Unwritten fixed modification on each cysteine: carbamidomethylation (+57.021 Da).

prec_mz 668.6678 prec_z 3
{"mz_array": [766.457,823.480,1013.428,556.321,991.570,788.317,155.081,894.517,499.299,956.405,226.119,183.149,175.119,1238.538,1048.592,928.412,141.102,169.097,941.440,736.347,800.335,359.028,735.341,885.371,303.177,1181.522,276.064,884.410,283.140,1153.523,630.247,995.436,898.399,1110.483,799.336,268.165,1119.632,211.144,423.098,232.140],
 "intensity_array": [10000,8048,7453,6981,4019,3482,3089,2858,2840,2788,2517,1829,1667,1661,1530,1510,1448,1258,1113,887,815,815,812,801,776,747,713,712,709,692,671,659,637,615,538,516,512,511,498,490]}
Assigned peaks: y1 +R (175.119); y3 +GA (303.177); y5 +PV (499.299); y6 +G (556.321); y8 +PI (766.457); y9 +G (823.480); y10 +A (894.517); y11 +P (991.570); y12 +G (1048.592); y13 +A (1119.632); b6 (630.247); b8 +TG (788.317); b9 +P (885.371); b10 +A (956.405); b11 +G (1013.428); b12 +P (1110.483); b13 +A (1181.522); b14 +G (1238.538); a10 (928.412); a13 (1153.523); PA-CO internal (141.102); GP internal (155.081); PA internal (169.097); PI-CO internal (183.149); PI internal (211.144); GPA internal (226.119); GPI internal (268.165); GPAG internal (283.140)
Candidate peptides:
1. N[Deamidated]GDRGETGPAGPAGPIGPVGAR (prob. 90%)
Chemical formula: C83H134N28O30
Mass error: -0.2 ppm
Cleavages seen: 12 of 21
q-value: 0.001
Observed mass: 2002.982 Da
Order taken from the database: N1-E6, T7-G8, P15-I16, P18-V19, G20-A21

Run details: Biological source: Canis lupus familiaris. Sample details: strain: adipose-derived mesenchymal stem cells; material: secretome (conditioned culture medium); health: healthy donor; medium: serum-free DMEM low glucose, 48 h; extract: TCA/deoxycholate protein precipitation, trypsin digest. The protein sample was treated with trypsin for digestion. Note that the instrument was Q Exactive Plus.